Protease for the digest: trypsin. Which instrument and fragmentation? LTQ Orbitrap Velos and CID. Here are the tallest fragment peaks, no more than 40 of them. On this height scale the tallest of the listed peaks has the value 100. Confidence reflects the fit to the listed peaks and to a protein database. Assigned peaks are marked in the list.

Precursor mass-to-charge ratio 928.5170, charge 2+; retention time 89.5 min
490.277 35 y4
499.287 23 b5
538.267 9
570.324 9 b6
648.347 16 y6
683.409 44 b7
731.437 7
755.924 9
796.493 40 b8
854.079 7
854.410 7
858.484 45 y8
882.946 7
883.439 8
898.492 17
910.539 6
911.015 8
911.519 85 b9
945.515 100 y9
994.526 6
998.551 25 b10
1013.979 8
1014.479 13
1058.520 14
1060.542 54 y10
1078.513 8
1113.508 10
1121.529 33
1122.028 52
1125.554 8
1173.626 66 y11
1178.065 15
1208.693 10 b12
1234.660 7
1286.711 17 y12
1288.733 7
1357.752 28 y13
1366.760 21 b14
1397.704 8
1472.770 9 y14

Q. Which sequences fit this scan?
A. KALADAILDSPLGTPFAR
Assignment confidence: secure

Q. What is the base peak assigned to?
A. Ion: y9. m/z: 945.515. Corresponds to the last 9 residues (SPLGTPFAR), charge 1+.

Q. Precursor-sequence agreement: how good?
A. The theoretical m/z is 928.5175, which gives an error of -0.5 ppm.